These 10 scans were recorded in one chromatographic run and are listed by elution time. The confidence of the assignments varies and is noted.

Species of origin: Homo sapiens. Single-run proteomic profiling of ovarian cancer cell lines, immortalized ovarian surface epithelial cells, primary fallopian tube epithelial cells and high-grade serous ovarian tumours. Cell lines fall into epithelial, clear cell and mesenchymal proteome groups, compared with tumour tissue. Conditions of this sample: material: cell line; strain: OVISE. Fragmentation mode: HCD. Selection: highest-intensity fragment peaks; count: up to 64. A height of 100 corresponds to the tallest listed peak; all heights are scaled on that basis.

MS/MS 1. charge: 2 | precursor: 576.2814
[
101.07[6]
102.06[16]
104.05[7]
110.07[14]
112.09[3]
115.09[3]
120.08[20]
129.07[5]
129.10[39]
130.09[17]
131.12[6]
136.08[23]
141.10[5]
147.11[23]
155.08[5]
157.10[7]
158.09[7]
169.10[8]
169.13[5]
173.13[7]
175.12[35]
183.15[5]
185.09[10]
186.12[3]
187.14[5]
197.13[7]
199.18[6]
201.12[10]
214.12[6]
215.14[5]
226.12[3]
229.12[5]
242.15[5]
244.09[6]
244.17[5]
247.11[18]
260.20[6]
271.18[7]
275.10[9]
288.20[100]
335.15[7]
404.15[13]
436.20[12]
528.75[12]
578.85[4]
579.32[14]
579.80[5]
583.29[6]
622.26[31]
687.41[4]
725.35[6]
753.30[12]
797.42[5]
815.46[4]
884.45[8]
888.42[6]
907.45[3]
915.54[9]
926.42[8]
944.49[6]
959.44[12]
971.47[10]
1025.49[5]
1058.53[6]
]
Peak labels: 175.12 = y1, 158.09 = y1-NH3, 959.44 = b7-H2O, 102.06 = immonium E, 104.05 = immonium M, 112.09 = immonium R-NH3, 120.08 = immonium F
Peptide matches:
1. [+43.0058]-MLLEWFNR - 0.35
2. TLGADDTM[+15.9949]LAK - 0.10
Precursor neutral mass: 1150.548 Da

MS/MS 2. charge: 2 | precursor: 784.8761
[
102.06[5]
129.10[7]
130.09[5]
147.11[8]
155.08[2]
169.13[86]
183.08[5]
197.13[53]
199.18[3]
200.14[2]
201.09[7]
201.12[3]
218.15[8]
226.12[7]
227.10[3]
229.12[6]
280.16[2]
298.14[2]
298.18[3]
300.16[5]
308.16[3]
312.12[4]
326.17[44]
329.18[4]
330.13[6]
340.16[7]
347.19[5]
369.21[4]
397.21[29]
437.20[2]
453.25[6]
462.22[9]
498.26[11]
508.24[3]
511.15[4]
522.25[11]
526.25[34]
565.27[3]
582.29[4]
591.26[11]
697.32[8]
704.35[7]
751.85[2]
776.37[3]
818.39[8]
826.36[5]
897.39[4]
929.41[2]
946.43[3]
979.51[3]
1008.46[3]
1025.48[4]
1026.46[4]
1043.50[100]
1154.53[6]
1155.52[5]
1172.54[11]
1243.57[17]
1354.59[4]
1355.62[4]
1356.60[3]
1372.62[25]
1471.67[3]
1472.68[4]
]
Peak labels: 147.11 = y1, 218.15 = y2, 347.19 = y3, 462.22 = y4, 591.26 = y5, 704.35 = y6, 818.39 = y7, 1043.50 = y9, 522.25 = y9++, 1172.54 = y10, 1243.57 = y11, 1372.62 = y12, 197.13 = b2, 326.17 = b3, 397.21 = b4, 526.25 = b5, 129.10 = y1-H2O, 130.09 = y1-NH3, 200.14 = y2-H2O, 201.12 = y2-NH3, 329.18 = y3-H2O, 1025.48 = y9-H2O, 1154.53 = y10-H2O, 1155.52 = y10-NH3, 308.16 = b3-H2O, 508.24 = b5-H2O, 169.13 = a2, 298.18 = a3, 369.21 = a4, 498.26 = a5, 183.08 = int EA-H2O, 201.09 = int EA, 226.12 = int PQ, 227.10 = int EP, 229.12 = int VE, 298.14 = int AEP, 300.16 = int VEA, 312.12 = int EAE-H2O, 330.13 = int EAE, 340.16 = int PQN, 453.25 = int PQNI, 582.29 = int PQNIE, 697.32 = int PQNIED, 102.06 = immonium E
Peptide matches:
1. PVEAEPQNIEDEAK - 0.99
PTMs: none
Molecular formula: C66H105N17O27
Calculated mass: 1567.7366 Da
Error: +0.7 ppm
Precursor neutral mass: 1567.738 Da

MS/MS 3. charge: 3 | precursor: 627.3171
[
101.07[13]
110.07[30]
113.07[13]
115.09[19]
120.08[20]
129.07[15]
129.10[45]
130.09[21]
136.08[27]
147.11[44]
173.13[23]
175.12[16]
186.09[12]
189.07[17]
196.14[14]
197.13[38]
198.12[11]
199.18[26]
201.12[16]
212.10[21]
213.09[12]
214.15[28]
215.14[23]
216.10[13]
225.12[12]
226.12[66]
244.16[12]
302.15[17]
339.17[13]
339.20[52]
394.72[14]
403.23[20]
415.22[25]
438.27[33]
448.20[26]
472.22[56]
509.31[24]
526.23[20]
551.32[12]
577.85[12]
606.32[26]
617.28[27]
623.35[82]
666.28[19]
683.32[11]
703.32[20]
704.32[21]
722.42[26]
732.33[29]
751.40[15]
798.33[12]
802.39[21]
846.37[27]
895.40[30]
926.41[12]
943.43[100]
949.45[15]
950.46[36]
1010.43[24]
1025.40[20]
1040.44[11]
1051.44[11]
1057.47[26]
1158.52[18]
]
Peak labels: 147.11 = y1, 415.22 = y3, 732.33 = y6, 846.37 = y7, 943.43 = y8, 472.22 = y8++, 1057.47 = y9, 1158.52 = y10, 226.12 = b2, 339.20 = b3, 438.27 = b4, 509.31 = b5, 623.35 = b6, 722.42 = b7, 129.10 = y1-H2O, 130.09 = y1-NH3, 926.41 = y8-NH3, 1040.44 = y9-NH3, 606.32 = b6-NH3, 198.12 = a2, 173.13 = int VT-CO, 186.09 = int AN, 201.12 = int VT, 212.10 = int NP, 216.10 = int TN, 101.07 = immonium Q, 110.07 = immonium H
Peptide matches:
1. PQLVANVTNPNSTEHMK - 0.99
PTMs: none
Molecular formula: C79H130N24O27S
Calculated mass: 1878.9258 Da
Error: +2.0 ppm
Precursor neutral mass: 1878.929 Da

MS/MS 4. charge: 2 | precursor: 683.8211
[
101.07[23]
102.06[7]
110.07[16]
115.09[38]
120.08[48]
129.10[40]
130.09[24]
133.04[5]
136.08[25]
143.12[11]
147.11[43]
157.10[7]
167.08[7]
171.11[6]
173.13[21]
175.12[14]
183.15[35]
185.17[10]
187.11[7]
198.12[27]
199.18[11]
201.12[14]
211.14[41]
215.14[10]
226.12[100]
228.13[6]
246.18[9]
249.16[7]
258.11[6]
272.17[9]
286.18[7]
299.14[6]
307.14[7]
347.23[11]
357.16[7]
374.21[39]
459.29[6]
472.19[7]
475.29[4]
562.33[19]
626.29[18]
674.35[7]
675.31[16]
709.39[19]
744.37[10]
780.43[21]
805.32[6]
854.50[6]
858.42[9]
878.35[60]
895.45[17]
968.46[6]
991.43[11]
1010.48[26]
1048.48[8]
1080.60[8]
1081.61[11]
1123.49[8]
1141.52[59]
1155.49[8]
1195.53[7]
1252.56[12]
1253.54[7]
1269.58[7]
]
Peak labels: 147.11 = y1, 246.18 = y2, 347.23 = y3, 475.29 = y4, 562.33 = y5, 709.39 = y6, 780.43 = y7, 895.45 = y8, 1010.48 = y9, 1141.52 = y10, 1269.58 = y11, 226.12 = b2, 357.16 = b3, 472.19 = b4, 805.32 = b7, 129.10 = y1-H2O, 130.09 = y1-NH3, 1252.56 = y11-NH3, 626.29 = y11-H2O++, 198.12 = a2, 675.31 = prec-NH3++, 173.13 = int TV-CO, 201.12 = int TV, 101.07 = immonium Q, 120.08 = immonium F
Peptide matches:
1. PQMDDAFSQTVK - 0.99
PTMs: none
Molecular formula: C58H91N15O21S
Calculated mass: 1365.6235 Da
Error: +3.1 ppm
Precursor neutral mass: 1365.628 Da

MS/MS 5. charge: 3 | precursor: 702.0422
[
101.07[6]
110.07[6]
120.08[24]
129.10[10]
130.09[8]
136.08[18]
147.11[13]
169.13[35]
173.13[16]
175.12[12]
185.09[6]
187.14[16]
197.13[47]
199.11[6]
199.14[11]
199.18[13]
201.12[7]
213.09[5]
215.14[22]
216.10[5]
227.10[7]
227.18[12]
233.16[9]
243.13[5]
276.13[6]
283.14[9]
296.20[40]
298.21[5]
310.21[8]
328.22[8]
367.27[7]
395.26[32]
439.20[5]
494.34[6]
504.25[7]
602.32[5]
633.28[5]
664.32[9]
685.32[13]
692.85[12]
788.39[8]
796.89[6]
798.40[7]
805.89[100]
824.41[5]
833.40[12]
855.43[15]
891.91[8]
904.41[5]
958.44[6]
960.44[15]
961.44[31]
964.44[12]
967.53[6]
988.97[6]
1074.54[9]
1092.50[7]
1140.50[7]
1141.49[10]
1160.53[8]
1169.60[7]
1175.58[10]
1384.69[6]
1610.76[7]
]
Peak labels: 175.12 = y1, 967.53 = y8, 1169.60 = y10, 664.32 = y12++, 1384.69 = y13, 692.85 = y13++, 1610.76 = y15, 805.89 = y15++, 855.43 = y16++, 197.13 = b2, 296.20 = b3, 395.26 = b4, 494.34 = b5, 796.89 = y15-H2O++, 169.13 = a2, 367.27 = a4, 199.11 = int PE-CO, 199.14 = int VV, 199.18 = int IL-CO, 216.10 = int GSA, 227.10 = int PE, 227.18 = int IL, 298.21 = int VVV, 101.07 = immonium Q, 110.07 = immonium H
Peptide matches:
1. PVVVVPEGSASDTHEQAILR - 0.90
PTMs: none
Molecular formula: C91H150N26O31
Calculated mass: 2103.0960 Da
Error: +4.1 ppm
Precursor neutral mass: 2103.105 Da

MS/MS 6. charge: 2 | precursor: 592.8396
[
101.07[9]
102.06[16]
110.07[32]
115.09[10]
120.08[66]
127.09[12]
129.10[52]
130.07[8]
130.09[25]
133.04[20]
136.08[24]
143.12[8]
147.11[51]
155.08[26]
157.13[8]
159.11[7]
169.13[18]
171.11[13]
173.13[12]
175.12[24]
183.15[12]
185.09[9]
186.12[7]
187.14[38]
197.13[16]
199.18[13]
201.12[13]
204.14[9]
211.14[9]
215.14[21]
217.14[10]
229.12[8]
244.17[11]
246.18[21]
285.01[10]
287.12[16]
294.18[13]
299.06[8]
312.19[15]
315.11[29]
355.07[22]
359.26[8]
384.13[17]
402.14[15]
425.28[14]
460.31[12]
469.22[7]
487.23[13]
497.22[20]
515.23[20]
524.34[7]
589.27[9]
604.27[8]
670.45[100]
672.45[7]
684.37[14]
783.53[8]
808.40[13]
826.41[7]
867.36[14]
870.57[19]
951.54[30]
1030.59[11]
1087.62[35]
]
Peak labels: 147.11 = y1, 246.18 = y2, 359.26 = y3, 460.31 = y4, 670.45 = y6, 783.53 = y7, 870.57 = y8, 1030.59 = y9, 1087.62 = y10, 155.08 = b2, 315.11 = b3, 402.14 = b4, 515.23 = b5, 826.41 = b8, 129.10 = y1-H2O, 130.09 = y1-NH3, 384.13 = b4-H2O, 497.22 = b5-H2O, 808.40 = b8-H2O, 127.09 = a2, 287.12 = a3, 487.23 = a5, 173.13 = int SI-CO, 183.15 = int IP-CO, 187.14 = int LT-CO, 197.13 = int LT-H2O, 201.12 = int SI, 211.14 = int IP, 215.14 = int LT, 294.18 = int PLT-H2O, 312.19 = int PLT, 425.28 = int IPLT, 524.34 = int PLTIV, 133.04 = immonium C(cam)
Peptide matches:
1. PGC[+57.0215]SIPLTIVK - 0.99
PTMs: carbamidomethylation on C3
Molecular formula: C53H93N13O15S
Calculated mass: 1183.6635 Da
Error: +1.0 ppm
Precursor neutral mass: 1183.665 Da

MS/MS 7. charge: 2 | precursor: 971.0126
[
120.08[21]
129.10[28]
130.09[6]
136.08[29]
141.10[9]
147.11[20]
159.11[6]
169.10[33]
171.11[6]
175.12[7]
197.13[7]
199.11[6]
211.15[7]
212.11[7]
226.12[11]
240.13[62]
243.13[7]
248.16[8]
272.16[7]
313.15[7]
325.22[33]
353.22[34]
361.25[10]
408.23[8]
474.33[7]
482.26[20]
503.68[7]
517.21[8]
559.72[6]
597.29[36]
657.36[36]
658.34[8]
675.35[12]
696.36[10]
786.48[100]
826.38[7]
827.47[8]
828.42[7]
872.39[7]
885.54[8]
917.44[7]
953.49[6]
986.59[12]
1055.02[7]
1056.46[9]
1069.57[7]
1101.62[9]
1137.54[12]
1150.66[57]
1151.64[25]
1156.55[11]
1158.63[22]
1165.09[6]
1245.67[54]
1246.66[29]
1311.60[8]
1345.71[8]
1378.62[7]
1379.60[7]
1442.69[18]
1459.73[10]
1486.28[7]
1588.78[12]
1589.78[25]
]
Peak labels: 147.11 = y1, 248.16 = y2, 361.25 = y3, 474.33 = y4, 786.48 = y7, 885.54 = y8, 986.59 = y9, 1101.62 = y10, 1158.63 = y11, 1245.67 = y12, 169.10 = b2, 240.13 = b3, 353.22 = b4, 482.26 = b5, 597.29 = b6, 696.36 = b7, 129.10 = y1-H2O, 130.09 = y1-NH3, 1137.54 = b12-H2O, 141.10 = a2, 325.22 = a4, 197.13 = int VP, 226.12 = int PQ, 243.13 = int IE, 313.15 = int PQS
Peptide matches:
1. PAAIEDVSGDTVPQSILTK - 0.99
PTMs: none
Molecular formula: C84H141N21O31
Calculated mass: 1940.0102 Da
Error: +0.2 ppm
Precursor neutral mass: 1940.011 Da

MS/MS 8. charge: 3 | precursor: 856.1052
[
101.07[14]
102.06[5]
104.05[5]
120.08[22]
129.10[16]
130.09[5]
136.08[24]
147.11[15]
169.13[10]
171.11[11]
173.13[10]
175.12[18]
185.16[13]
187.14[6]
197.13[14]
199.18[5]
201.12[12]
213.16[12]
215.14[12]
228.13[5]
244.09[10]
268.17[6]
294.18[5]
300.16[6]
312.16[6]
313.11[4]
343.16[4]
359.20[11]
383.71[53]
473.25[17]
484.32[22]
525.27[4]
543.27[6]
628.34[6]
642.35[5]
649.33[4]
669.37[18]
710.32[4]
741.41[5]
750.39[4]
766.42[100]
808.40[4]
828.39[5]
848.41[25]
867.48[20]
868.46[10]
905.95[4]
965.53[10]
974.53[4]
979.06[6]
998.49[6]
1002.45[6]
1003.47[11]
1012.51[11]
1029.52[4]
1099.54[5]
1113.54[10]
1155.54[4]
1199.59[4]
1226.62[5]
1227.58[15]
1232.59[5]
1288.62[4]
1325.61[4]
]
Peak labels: 175.12 = y1, 359.20 = y3, 473.25 = y4, 669.37 = y6, 766.42 = y7, 383.71 = y7++, 867.48 = y8, 998.49 = y9, 1227.58 = y11, 1012.51 = y19++, 213.16 = b2, 543.27 = b5, 642.35 = b6, 741.41 = b7, 1113.54 = b11, 1226.62 = b12, 525.27 = b5-H2O, 185.16 = a2, 169.13 = int PV-CO, 197.13 = int PV, 228.13 = int NL, 244.09 = int DQ, 294.18 = int PPV, 343.16 = int VDQ, 101.07 = immonium Q, 104.05 = immonium M
Peptide matches:
1. LVDQSVVNSGNLLNDMTPPVNPSR - 0.99
PTMs: none
Molecular formula: C108H180N32O38S
Calculated mass: 2565.2857 Da
Error: +3.1 ppm
Precursor neutral mass: 2565.294 Da

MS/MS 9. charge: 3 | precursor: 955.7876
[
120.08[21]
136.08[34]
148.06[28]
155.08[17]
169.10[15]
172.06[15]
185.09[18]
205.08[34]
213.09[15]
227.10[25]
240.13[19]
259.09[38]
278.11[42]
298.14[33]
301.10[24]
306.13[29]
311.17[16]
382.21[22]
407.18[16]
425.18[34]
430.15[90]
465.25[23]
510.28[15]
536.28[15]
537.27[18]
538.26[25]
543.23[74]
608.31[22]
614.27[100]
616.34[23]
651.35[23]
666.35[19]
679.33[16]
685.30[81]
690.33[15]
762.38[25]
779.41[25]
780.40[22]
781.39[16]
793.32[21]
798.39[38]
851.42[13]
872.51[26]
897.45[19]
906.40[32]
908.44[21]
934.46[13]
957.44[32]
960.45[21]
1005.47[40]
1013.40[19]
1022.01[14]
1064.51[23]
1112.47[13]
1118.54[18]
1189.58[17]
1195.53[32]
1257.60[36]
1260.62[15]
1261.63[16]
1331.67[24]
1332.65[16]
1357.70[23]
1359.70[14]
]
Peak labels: 148.06 = y1, 205.08 = y2, 306.13 = y3, 407.18 = y4, 960.45 = y11, 1257.60 = y14, 278.11 = b2, 425.18 = b3, 538.26 = b4, 651.35 = b5, 779.41 = b6, 908.44 = b7, 1195.53 = b10, 762.38 = b6-NH3, 1005.47 = b8-H2O, 240.13 = int APA, 298.14 = int PEA, 311.17 = int APAA, 382.21 = int PAAAA, 537.27 = int PEAPAA, 120.08 = immonium F, 136.08 = immonium Y
Peptide matches:
1. YNFLLQEDGDLAGATPEAPAAAATATTGE - 0.90
PTMs: none
Molecular formula: C124H189N31O47
Calculated mass: 2864.3352 Da
Error: +2.0 ppm
Precursor neutral mass: 2864.341 Da

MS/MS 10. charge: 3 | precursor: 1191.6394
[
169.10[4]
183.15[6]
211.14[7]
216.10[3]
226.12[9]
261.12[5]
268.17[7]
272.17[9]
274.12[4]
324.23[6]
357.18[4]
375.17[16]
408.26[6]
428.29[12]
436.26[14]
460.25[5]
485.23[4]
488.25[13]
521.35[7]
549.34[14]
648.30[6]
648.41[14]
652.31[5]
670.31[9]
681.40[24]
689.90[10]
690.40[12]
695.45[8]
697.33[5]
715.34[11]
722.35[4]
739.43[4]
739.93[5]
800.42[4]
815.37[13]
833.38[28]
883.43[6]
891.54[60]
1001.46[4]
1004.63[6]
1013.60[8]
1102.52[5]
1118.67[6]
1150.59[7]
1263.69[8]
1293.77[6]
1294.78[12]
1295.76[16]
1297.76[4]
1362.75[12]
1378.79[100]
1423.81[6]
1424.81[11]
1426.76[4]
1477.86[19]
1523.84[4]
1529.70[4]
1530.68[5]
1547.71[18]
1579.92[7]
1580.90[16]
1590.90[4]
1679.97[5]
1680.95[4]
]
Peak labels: 272.17 = y2, 681.40 = y7, 891.54 = y9, 1004.63 = y10, 1118.67 = y11, 1378.79 = y13, 689.90 = y13++, 1477.86 = y14, 739.43 = y14++, 1013.60 = y20++, 670.31 = b8, 833.38 = b9, 1001.46 = b11, 1102.52 = b12, 1547.71 = b17, 652.31 = b8-H2O, 815.37 = b9-H2O, 1529.70 = b17-H2O, 1530.68 = b17-NH3, 169.10 = int PA, 183.15 = int PL-CO, 211.14 = int PL, 226.12 = int QP, 261.12 = int YP, 268.17 = int GPL, 324.23 = int PLI, 357.18 = int PSAT, 375.17 = int PYN, 436.26 = int PAGPL, 485.23 = int PSATGA, 488.25 = int PYNL, 549.34 = int PAGPLI, 690.40 = y13++ iso1, 739.93 = y14++ iso1
Peptide matches:
1. GQPSATGAYPATGPYGAPAGPLIVPYNLPLPGGVVPR - 0.90
PTMs: none
Molecular formula: C166H254N42O46
Calculated mass: 3571.8827 Da
Error: +3.8 ppm
Precursor neutral mass: 3571.896 Da